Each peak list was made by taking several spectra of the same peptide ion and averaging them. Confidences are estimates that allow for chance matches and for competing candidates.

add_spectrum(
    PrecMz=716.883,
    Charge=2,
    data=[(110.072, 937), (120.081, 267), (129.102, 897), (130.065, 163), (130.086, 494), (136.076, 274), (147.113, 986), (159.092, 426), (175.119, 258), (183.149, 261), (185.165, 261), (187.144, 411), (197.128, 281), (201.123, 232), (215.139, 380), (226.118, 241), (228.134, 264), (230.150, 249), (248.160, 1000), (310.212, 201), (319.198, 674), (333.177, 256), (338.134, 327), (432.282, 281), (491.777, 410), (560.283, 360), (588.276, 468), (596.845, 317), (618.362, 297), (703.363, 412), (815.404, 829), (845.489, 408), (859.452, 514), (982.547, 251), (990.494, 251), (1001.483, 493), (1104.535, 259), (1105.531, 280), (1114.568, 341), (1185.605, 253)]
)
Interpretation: Q[-17.0265]EPLHQVWLATK [0.99]
Molecular formula: C67H101N17O18 | Intensity explained: 68% | Cleavages seen: 9 of 11 | Protein match: Iron-sulfur cluster assembly protein CyaY (cyaY, P27838) | Protein positions: 54-65 | Order not fixed by the main ion series: Q1-E2, Q6-V7
Annotated peaks: 110.072 [immonium H], 129.102 [y1-H2O], 130.086 [y1-NH3], 147.113 [y1], 159.092 [immonium W], 228.134 [QV internal], 230.150 [y2-H2O], 248.160 [y2], 319.198 [y3], 338.134 [b3], 432.282 [y4], 491.777 [y8++], 560.283 [a5], 588.276 [b5], 596.845 [y10++], 618.362 [y5], 815.404 [b7], 845.489 [y7], 982.547 [y8], 1001.483 [b8], 1114.568 [b9], 1185.605 [b10]

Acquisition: The biological material was derived from Escherichia coli. Note that fragmentation was by HCD.